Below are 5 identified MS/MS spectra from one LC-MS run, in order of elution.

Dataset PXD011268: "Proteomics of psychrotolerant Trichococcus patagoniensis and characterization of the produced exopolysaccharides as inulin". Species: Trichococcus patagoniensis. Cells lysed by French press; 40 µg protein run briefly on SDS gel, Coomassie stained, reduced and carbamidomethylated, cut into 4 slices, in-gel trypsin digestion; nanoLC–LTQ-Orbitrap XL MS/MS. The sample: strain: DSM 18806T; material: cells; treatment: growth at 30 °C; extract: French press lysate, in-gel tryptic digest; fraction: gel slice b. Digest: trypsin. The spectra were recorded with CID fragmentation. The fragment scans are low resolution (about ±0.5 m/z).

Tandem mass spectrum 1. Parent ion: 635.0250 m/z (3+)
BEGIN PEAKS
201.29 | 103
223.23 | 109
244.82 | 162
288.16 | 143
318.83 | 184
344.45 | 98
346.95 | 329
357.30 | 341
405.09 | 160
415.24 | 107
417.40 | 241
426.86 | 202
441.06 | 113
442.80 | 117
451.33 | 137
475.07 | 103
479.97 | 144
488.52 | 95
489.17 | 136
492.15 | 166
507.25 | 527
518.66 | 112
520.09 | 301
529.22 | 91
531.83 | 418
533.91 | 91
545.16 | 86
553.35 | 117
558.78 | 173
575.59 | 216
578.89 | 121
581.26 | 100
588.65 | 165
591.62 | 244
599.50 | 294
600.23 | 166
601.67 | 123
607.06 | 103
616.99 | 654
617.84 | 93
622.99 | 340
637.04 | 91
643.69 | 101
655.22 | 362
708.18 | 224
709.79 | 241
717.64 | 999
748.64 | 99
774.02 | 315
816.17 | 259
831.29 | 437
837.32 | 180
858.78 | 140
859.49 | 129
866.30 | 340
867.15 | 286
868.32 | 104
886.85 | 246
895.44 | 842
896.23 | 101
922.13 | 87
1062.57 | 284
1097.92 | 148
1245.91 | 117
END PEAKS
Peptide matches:
1. LGADIEELPEGLLIHGVK - 0.99
Neutral mass: 1902.053 Da; Order taken from the database: G2-A3, P9-L13, I14-K18
Labelled peaks:
BEGIN PEAKS
201.29 | 103 (n/a)
223.23 | 109 (n/a)
244.82 | 162 (n/a)
288.16 | 143 (n/a)
318.83 | 184 (n/a)
344.45 | 98 (n/a)
346.95 | 329 (n/a)
357.30 | 341 (b4)
405.09 | 160 (n/a)
415.24 | 107 (n/a)
417.40 | 241 (n/a)
426.86 | 202 (n/a)
441.06 | 113 (n/a)
442.80 | 117 (n/a)
451.33 | 137 (n/a)
475.07 | 103 (n/a)
479.97 | 144 (n/a)
488.52 | 95 (n/a)
489.17 | 136 (n/a)
492.15 | 166 (n/a)
507.25 | 527 (n/a)
518.66 | 112 (n/a)
520.09 | 301 (n/a)
529.22 | 91 (n/a)
531.83 | 418 (y10++)
533.91 | 91 (n/a)
545.16 | 86 (n/a)
553.35 | 117 (y5)
558.78 | 173 (n/a)
575.59 | 216 (n/a)
578.89 | 121 (n/a)
581.26 | 100 (n/a)
588.65 | 165 (y11++)
591.62 | 244 (n/a)
599.50 | 294 (b6)
600.23 | 166 (n/a)
601.67 | 123 (n/a)
607.06 | 103 (n/a)
616.99 | 654 (n/a)
617.84 | 93 (n/a)
622.99 | 340 (n/a)
637.04 | 91 (n/a)
643.69 | 101 (n/a)
655.22 | 362 (n/a)
708.18 | 224 (n/a)
709.79 | 241 (n/a)
717.64 | 999 (y13++)
748.64 | 99 (n/a)
774.02 | 315 (y14++)
816.17 | 259 (n/a)
831.29 | 437 (y15++)
837.32 | 180 (n/a)
858.78 | 140 (n/a)
859.49 | 129 (n/a)
866.30 | 340 (n/a)
867.15 | 286 (n/a)
868.32 | 104 (n/a)
886.85 | 246 (n/a)
895.44 | 842 (y17++)
896.23 | 101 (n/a)
922.13 | 87 (n/a)
1062.57 | 284 (y10)
1097.92 | 148 (n/a)
1245.91 | 117 (n/a)
END PEAKS

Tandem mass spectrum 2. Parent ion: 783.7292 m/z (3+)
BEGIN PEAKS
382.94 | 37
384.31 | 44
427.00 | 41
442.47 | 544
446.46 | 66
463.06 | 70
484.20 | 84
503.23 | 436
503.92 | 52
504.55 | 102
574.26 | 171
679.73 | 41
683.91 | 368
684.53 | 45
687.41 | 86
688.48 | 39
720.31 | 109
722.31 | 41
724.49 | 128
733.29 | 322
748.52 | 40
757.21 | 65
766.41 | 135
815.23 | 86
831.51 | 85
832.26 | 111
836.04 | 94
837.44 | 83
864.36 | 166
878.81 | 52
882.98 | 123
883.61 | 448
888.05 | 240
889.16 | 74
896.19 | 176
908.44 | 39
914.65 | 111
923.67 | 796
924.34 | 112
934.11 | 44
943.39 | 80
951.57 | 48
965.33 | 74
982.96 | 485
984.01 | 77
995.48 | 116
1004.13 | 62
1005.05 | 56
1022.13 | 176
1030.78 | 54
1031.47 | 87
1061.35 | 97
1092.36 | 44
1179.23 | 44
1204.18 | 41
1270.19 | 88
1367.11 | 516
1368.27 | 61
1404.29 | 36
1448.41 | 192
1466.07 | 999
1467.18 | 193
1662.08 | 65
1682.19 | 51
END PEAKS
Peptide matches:
1. DLLTDYDFPGDDVPVIAGSALR - 0.99
Neutral mass: 2348.166 Da; Order taken from the database: D1-L2, L3-D5, P9-V13, P14-V15, S19-A20, L21-R22
Labelled peaks:
BEGIN PEAKS
382.94 | 37 (n/a)
384.31 | 44 (n/a)
427.00 | 41 (n/a)
442.47 | 544 (y9++)
446.46 | 66 (y4)
463.06 | 70 (n/a)
484.20 | 84 (n/a)
503.23 | 436 (y5)
503.92 | 52 (n/a)
504.55 | 102 (n/a)
574.26 | 171 (y6)
679.73 | 41 (n/a)
683.91 | 368 (y14++)
684.53 | 45 (n/a)
687.41 | 86 (y7)
688.48 | 39 (y7 M+1)
720.31 | 109 (n/a)
722.31 | 41 (n/a)
724.49 | 128 (n/a)
733.29 | 322 (n/a)
748.52 | 40 (y15-H2O++)
757.21 | 65 (y15++)
766.41 | 135 (n/a)
815.23 | 86 (y16++)
831.51 | 85 (n/a)
832.26 | 111 (b15++)
836.04 | 94 (n/a)
837.44 | 83 (n/a)
864.36 | 166 (n/a)
878.81 | 52 (n/a)
882.98 | 123 (n/a)
883.61 | 448 (y9)
888.05 | 240 (n/a)
889.16 | 74 (n/a)
896.19 | 176 (y17++)
908.44 | 39 (n/a)
914.65 | 111 (n/a)
923.67 | 796 (b17++)
924.34 | 112 (n/a)
934.11 | 44 (n/a)
943.39 | 80 (b18-H2O++)
951.57 | 48 (n/a)
965.33 | 74 (b8-H2O)
982.96 | 485 (n/a)
984.01 | 77 (n/a)
995.48 | 116 (n/a)
1004.13 | 62 (n/a)
1005.05 | 56 (n/a)
1022.13 | 176 (n/a)
1030.78 | 54 (n/a)
1031.47 | 87 (b20++)
1061.35 | 97 (y20++)
1092.36 | 44 (n/a)
1179.23 | 44 (n/a)
1204.18 | 41 (n/a)
1270.19 | 88 (n/a)
1367.11 | 516 (n/a)
1368.27 | 61 (n/a)
1404.29 | 36 (n/a)
1448.41 | 192 (n/a)
1466.07 | 999 (n/a)
1467.18 | 193 (n/a)
1662.08 | 65 (n/a)
1682.19 | 51 (n/a)
END PEAKS

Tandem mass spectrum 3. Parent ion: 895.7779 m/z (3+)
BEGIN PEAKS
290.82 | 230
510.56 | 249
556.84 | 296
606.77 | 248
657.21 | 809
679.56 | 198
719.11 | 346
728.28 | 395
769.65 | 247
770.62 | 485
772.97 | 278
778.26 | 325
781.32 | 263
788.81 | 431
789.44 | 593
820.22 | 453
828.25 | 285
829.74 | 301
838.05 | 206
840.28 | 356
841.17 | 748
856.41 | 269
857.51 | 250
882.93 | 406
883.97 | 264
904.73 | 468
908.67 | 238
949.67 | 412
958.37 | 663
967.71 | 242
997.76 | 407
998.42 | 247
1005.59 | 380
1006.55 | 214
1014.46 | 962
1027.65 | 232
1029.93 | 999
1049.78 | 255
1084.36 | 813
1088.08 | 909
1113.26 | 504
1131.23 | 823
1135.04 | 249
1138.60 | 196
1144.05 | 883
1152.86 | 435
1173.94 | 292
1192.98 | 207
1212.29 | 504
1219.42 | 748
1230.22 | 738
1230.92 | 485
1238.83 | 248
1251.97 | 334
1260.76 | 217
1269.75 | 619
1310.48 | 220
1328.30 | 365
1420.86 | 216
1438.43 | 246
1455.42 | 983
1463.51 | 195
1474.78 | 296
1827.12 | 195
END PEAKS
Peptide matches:
1. TQAVM(ox)EIIQTVQENGDAALFEYAK - 0.99
Neutral mass: 2684.312 Da; Order taken from the database: T1-A3, V4-E6, I8-Q9, E13-N14, D16-A17, F20-E21, Y22-A23
Labelled peaks:
BEGIN PEAKS
290.82 | 230 (n/a)
510.56 | 249 (n/a)
556.84 | 296 (n/a)
606.77 | 248 (n/a)
657.21 | 809 (y5)
679.56 | 198 (b12++)
719.11 | 346 (n/a)
728.28 | 395 (y13++)
769.65 | 247 (n/a)
770.62 | 485 (n/a)
772.97 | 278 (n/a)
778.26 | 325 (y14++)
781.32 | 263 (n/a)
788.81 | 431 (n/a)
789.44 | 593 (b7)
820.22 | 453 (n/a)
828.25 | 285 (y15++)
829.74 | 301 (b15++)
838.05 | 206 (n/a)
840.28 | 356 (n/a)
841.17 | 748 (y7)
856.41 | 269 (n/a)
857.51 | 250 (n/a)
882.93 | 406 (n/a)
883.97 | 264 (n/a)
904.73 | 468 (n/a)
908.67 | 238 (n/a)
949.67 | 412 (n/a)
958.37 | 663 (b18++)
967.71 | 242 (n/a)
997.76 | 407 (n/a)
998.42 | 247 (n/a)
1005.59 | 380 (y18++)
1006.55 | 214 (n/a)
1014.46 | 962 (n/a)
1027.65 | 232 (y9)
1029.93 | 999 (n/a)
1049.78 | 255 (n/a)
1084.36 | 813 (y10)
1088.08 | 909 (n/a)
1113.26 | 504 (n/a)
1131.23 | 823 (b10)
1135.04 | 249 (y20-NH3++ or y20-H2O++)
1138.60 | 196 (n/a)
1144.05 | 883 (b21-H2O++ or y20++)
1152.86 | 435 (b21++)
1173.94 | 292 (n/a)
1192.98 | 207 (y21++)
1212.29 | 504 (n/a)
1219.42 | 748 (n/a)
1230.22 | 738 (n/a)
1230.92 | 485 (n/a)
1238.83 | 248 (n/a)
1251.97 | 334 (n/a)
1260.76 | 217 (n/a)
1269.75 | 619 (b23++)
1310.48 | 220 (y12-NH3)
1328.30 | 365 (n/a)
1420.86 | 216 (n/a)
1438.43 | 246 (y13-NH3)
1455.42 | 983 (y13)
1463.51 | 195 (n/a)
1474.78 | 296 (n/a)
1827.12 | 195 (n/a)
END PEAKS

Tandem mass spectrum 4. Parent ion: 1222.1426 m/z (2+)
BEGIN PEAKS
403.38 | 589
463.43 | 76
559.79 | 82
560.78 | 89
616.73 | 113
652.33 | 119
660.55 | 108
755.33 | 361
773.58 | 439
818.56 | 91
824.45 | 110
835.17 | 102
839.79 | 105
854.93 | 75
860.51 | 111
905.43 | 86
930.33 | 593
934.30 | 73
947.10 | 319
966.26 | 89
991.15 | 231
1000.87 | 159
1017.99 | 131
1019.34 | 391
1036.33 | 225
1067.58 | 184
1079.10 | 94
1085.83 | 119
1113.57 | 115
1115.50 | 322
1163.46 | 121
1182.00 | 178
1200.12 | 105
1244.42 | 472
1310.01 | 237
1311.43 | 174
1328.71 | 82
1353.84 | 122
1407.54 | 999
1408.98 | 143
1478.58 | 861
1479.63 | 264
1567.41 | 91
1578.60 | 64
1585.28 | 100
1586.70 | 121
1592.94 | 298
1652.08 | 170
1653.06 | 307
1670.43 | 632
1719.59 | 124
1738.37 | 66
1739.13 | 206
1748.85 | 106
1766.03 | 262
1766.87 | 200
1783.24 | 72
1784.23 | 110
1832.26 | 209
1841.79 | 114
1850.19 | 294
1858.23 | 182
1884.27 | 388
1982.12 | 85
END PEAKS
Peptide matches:
1. SIVYNQFIAYENDILTGVVER - 0.90
Neutral mass: 2442.271 Da; Order taken from the database: S1-Y4, Q6-I8, N12-I14, L15-V18, V19-R21
Labelled peaks:
BEGIN PEAKS
403.38 | 589 (y3)
463.43 | 76 (n/a)
559.79 | 82 (n/a)
560.78 | 89 (n/a)
616.73 | 113 (n/a)
652.33 | 119 (n/a)
660.55 | 108 (n/a)
755.33 | 361 (y7-H2O)
773.58 | 439 (y7)
818.56 | 91 (n/a)
824.45 | 110 (n/a)
835.17 | 102 (b7-NH3)
839.79 | 105 (n/a)
854.93 | 75 (n/a)
860.51 | 111 (n/a)
905.43 | 86 (n/a)
930.33 | 593 (n/a)
934.30 | 73 (y16++)
947.10 | 319 (n/a)
966.26 | 89 (n/a)
991.15 | 231 (y17++)
1000.87 | 159 (n/a)
1017.99 | 131 (n/a)
1019.34 | 391 (b9-NH3)
1036.33 | 225 (b9)
1067.58 | 184 (n/a)
1079.10 | 94 (n/a)
1085.83 | 119 (n/a)
1113.57 | 115 (n/a)
1115.50 | 322 (y10)
1163.46 | 121 (n/a)
1182.00 | 178 (n/a)
1200.12 | 105 (n/a)
1244.42 | 472 (y11)
1310.01 | 237 (n/a)
1311.43 | 174 (b11-NH3)
1328.71 | 82 (b11)
1353.84 | 122 (n/a)
1407.54 | 999 (y12)
1408.98 | 143 (n/a)
1478.58 | 861 (y13)
1479.63 | 264 (y13 M+1)
1567.41 | 91 (n/a)
1578.60 | 64 (n/a)
1585.28 | 100 (n/a)
1586.70 | 121 (n/a)
1592.94 | 298 (n/a)
1652.08 | 170 (n/a)
1653.06 | 307 (n/a)
1670.43 | 632 (b14)
1719.59 | 124 (n/a)
1738.37 | 66 (n/a)
1739.13 | 206 (n/a)
1748.85 | 106 (n/a)
1766.03 | 262 (n/a)
1766.87 | 200 (n/a)
1783.24 | 72 (n/a)
1784.23 | 110 (n/a)
1832.26 | 209 (n/a)
1841.79 | 114 (n/a)
1850.19 | 294 (n/a)
1858.23 | 182 (n/a)
1884.27 | 388 (n/a)
1982.12 | 85 (n/a)
END PEAKS

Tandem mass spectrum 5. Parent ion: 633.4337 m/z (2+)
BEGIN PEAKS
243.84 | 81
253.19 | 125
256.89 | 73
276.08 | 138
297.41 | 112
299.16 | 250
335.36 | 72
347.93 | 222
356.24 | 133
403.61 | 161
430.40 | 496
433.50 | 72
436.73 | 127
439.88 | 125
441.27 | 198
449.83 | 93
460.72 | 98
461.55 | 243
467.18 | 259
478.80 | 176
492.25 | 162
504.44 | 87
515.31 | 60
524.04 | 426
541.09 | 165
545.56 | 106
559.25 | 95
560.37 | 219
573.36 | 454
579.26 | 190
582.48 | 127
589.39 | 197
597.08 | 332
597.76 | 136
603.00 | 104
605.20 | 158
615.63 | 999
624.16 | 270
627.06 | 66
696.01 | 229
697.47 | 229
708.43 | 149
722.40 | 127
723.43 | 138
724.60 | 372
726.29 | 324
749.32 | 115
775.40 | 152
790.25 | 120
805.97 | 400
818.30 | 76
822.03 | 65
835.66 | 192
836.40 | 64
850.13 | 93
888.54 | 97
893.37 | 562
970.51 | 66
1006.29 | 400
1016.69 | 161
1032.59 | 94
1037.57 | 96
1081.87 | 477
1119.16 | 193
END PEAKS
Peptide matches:
1. ALLLLQAIGLIK - 0.95
Neutral mass: 1264.853 Da; Order taken from the database: Q6-A7, I11-K12
Labelled peaks:
BEGIN PEAKS
243.84 | 81 (n/a)
253.19 | 125 (n/a)
256.89 | 73 (n/a)
276.08 | 138 (n/a)
297.41 | 112 (n/a)
299.16 | 250 (n/a)
335.36 | 72 (n/a)
347.93 | 222 (n/a)
356.24 | 133 (n/a)
403.61 | 161 (n/a)
430.40 | 496 (y4)
433.50 | 72 (n/a)
436.73 | 127 (n/a)
439.88 | 125 (n/a)
441.27 | 198 (n/a)
449.83 | 93 (n/a)
460.72 | 98 (n/a)
461.55 | 243 (n/a)
467.18 | 259 (n/a)
478.80 | 176 (n/a)
492.25 | 162 (n/a)
504.44 | 87 (n/a)
515.31 | 60 (n/a)
524.04 | 426 (b5)
541.09 | 165 (n/a)
545.56 | 106 (n/a)
559.25 | 95 (n/a)
560.37 | 219 (n/a)
573.36 | 454 (n/a)
579.26 | 190 (n/a)
582.48 | 127 (n/a)
589.39 | 197 (n/a)
597.08 | 332 (n/a)
597.76 | 136 (y11++)
603.00 | 104 (n/a)
605.20 | 158 (n/a)
615.63 | 999 (n/a)
624.16 | 270 (precursor-H2O++)
627.06 | 66 (n/a)
696.01 | 229 (n/a)
697.47 | 229 (n/a)
708.43 | 149 (n/a)
722.40 | 127 (n/a)
723.43 | 138 (b7)
724.60 | 372 (n/a)
726.29 | 324 (n/a)
749.32 | 115 (n/a)
775.40 | 152 (n/a)
790.25 | 120 (n/a)
805.97 | 400 (n/a)
818.30 | 76 (b8-H2O)
822.03 | 65 (n/a)
835.66 | 192 (n/a)
836.40 | 64 (b8)
850.13 | 93 (n/a)
888.54 | 97 (n/a)
893.37 | 562 (b9)
970.51 | 66 (n/a)
1006.29 | 400 (b10)
1016.69 | 161 (n/a)
1032.59 | 94 (n/a)
1037.57 | 96 (n/a)
1081.87 | 477 (y10)
1119.16 | 193 (n/a)
END PEAKS